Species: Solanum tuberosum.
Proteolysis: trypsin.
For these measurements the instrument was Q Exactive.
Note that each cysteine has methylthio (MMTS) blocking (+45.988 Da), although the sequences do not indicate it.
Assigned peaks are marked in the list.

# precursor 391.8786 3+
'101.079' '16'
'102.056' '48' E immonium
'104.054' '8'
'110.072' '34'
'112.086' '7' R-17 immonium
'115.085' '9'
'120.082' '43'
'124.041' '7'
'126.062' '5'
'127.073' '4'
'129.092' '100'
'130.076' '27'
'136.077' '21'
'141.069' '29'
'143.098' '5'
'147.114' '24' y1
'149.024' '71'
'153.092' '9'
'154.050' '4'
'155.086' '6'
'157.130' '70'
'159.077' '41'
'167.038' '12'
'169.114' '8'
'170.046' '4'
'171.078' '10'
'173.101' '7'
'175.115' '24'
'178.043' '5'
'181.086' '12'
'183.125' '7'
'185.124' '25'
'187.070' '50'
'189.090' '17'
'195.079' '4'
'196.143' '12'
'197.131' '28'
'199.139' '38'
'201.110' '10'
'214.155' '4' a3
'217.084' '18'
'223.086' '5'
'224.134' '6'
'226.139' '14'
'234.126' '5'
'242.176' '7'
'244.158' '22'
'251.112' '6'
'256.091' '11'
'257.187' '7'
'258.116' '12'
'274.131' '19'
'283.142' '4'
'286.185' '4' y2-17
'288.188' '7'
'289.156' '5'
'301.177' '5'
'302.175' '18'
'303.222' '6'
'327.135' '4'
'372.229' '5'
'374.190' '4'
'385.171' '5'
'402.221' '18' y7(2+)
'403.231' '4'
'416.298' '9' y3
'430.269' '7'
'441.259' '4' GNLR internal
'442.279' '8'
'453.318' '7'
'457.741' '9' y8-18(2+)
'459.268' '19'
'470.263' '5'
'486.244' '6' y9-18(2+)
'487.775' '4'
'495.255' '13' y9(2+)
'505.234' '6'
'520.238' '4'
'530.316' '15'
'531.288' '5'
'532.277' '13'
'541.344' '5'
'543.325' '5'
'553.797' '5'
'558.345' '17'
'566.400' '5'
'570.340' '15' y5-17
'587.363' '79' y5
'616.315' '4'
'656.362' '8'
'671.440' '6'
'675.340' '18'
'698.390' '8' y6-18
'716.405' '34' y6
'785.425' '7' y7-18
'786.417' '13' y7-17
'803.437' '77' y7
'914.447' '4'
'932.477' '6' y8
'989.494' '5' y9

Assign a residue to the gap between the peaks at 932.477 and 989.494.
Difference 57.017, in line with glycine (G) (residue mass 57.021).

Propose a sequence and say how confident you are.
LAGESEGNLRK
P(correct): 0.99
Close rivals: none found